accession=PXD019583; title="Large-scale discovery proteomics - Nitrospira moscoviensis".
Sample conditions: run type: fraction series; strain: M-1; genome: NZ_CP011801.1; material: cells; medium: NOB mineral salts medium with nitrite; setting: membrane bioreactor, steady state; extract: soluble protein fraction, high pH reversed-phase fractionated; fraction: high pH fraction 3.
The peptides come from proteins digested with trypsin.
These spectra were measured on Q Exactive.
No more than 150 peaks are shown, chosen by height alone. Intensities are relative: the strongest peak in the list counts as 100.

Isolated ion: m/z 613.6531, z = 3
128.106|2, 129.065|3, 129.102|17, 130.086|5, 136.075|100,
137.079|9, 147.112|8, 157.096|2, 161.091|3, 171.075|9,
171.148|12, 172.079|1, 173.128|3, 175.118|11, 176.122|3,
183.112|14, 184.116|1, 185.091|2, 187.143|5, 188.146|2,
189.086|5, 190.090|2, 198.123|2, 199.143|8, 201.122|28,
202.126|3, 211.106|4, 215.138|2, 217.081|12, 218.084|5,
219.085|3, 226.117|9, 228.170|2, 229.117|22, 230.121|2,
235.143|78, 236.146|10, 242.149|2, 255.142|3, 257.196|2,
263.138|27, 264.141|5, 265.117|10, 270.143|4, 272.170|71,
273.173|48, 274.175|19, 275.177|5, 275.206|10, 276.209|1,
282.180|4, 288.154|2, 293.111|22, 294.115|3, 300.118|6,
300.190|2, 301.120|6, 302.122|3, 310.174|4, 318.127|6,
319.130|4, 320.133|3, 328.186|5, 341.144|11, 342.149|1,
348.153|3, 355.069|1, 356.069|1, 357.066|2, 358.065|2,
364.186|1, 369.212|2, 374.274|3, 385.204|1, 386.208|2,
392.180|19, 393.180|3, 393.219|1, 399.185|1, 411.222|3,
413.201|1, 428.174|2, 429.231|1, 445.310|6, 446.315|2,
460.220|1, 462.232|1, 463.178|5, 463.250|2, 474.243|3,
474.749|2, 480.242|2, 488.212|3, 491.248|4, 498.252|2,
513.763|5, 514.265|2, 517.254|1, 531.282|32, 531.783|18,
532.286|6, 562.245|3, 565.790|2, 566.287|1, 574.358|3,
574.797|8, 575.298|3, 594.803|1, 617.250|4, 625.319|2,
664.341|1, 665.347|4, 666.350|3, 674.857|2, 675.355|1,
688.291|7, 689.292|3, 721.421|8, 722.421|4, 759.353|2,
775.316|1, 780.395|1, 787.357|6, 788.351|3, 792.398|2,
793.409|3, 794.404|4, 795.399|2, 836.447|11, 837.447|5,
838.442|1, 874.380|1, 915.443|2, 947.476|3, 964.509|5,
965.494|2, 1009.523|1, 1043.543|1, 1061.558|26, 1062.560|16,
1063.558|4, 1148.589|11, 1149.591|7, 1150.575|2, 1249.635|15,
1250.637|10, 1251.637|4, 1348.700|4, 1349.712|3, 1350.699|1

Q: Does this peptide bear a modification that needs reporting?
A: Nope.

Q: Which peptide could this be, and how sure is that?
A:
- VYEVVTSPQDFEAVKK (prob. 0.99)

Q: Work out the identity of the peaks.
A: 147.112 -> y1, 275.206 -> y2, 374.274 -> y3, 445.310 -> y4, 574.358 -> y5, 721.421 -> y6, 836.447 -> y7, 964.509 -> y8, 1061.558 -> y9, 531.282 -> y9^2+, 1148.589 -> y10, 574.797 -> y10^2+, 1249.635 -> y11, 625.319 -> y11^2+, 1348.700 -> y12, 674.857 -> y12^2+, 263.138 -> b2, 392.180 -> b3, 491.248 -> b4, 129.102 -> y1-H2O, 130.086 -> y1-NH3, 257.196 -> y2-H2O, 947.476 -> y8-NH3, 474.243 -> y8-NH3^2+, 1043.543 -> y9-H2O, 565.790 -> y10-H2O^2+, 780.395 -> y14-NH3^2+, 235.143 -> a2, 364.186 -> a3, 463.250 -> a4, 157.096 -> internal SP-CO, 161.091 -> internal TS-CO, 171.075 -> internal TS-H2O, 171.148 -> internal VV-CO, 173.128 -> internal VT-CO, 183.112 -> internal VT-H2O, 185.091 -> internal SP, 189.086 -> internal TS, 198.123 -> internal PQ-CO, 199.143 -> internal VV, 201.122 -> internal VT, 211.106 -> internal EV-H2O, 226.117 -> internal PQ, 228.170 -> internal VK, 229.117 -> internal EV, 265.117 -> internal YE-CO, 270.143 -> internal VTS-H2O, 282.180 -> internal VVT-H2O, 288.154 -> internal VTS, 293.111 -> internal YE, 300.190 -> internal VVT, 310.174 -> internal EVV-H2O, 328.186 -> internal EVV, 341.144 -> internal PQD, 348.153 -> internal FEA, 385.204 -> internal VTSP, 428.174 -> internal SPQD, 429.231 -> internal EVVT, 463.178 -> internal DFEA, 488.212 -> internal PQDF, 617.250 -> internal PQDFE, 688.291 -> internal PQDFEA, 136.075 -> imm. Y, 137.079 -> imm. Y 13C, 172.079 -> internal TS-H2O 13C, 184.116 -> internal VT-H2O 13C, 190.090 -> internal TS 13C, 202.126 -> internal VT 13C, 230.121 -> internal EV 13C, 236.146 -> a2 13C, 264.141 -> b2 13C, 276.209 -> y2 13C, 294.115 -> internal YE 13C, 342.149 -> internal PQD 13C, 393.180 -> b3 13C, 446.315 -> y4 13C, 531.783 -> y9^2+ 13C, 532.286 -> y9^2+ 13C2, 566.287 -> y10-H2O^2+ 13C, 575.298 -> y10^2+ 13C, 675.355 -> y12^2+ 13C, 689.292 -> internal PQDFEA 13C, 722.421 -> y6 13C, 837.447 -> y7 13C, 1062.560 -> y9 13C, 1063.558 -> y9 13C2, 1149.591 -> y10 13C, 1250.637 -> y11 13C, 1251.637 -> y11 13C2, 1349.712 -> y12 13C

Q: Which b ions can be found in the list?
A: b2, b3 and b4.

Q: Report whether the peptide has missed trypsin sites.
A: Number missed: 1, directly after K15.